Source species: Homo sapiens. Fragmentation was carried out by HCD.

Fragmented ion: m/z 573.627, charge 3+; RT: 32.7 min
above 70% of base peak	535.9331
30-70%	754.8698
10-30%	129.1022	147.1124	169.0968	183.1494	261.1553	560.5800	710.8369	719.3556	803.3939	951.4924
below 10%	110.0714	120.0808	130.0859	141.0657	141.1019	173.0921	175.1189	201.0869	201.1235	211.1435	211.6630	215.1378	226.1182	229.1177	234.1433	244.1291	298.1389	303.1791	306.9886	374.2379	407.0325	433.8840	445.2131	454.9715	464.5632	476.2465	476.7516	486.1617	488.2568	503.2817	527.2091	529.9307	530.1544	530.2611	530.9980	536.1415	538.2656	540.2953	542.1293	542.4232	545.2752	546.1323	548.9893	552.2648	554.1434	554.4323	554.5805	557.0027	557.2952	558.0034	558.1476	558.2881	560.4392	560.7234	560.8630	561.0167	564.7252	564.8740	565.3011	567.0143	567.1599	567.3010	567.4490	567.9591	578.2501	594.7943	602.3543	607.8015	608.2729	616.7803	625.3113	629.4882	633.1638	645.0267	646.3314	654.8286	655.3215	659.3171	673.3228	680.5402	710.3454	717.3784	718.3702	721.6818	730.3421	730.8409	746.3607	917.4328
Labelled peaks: 147.1124: y1; 261.1553: y2; 374.2379: y3; 503.2817: y4; 602.3543: y5; 717.3784: y6; 951.4924: y8; 476.2465: y8^2; 540.2953: y9^2; 654.8286: y11^2; 719.3556: y12^2; 754.8698: y13^2; 803.3939: y14^2; 535.9331: y14^3; 211.1435: b2; 673.3228: b12^2; 129.1022: y1-18; 130.0859: y1-17; 244.1291: y2-17; 710.3454: y12-18^2; 710.8369: y12-17^2; 746.3607: y13-17^2; 183.1494: a2; 567.9591: p-17^3; 298.1389: internal-PAE; 527.2091: internal-PAEND; 110.0714: imm. H
Best hit: LPAENDKPHDVEINK
Reliability: secure, 99%
Could also be: none close
From protein: Vesicle-associated membrane protein-associated protein B/C (VAPB, O95292)
Residues: 125-139
Species: Homo sapiens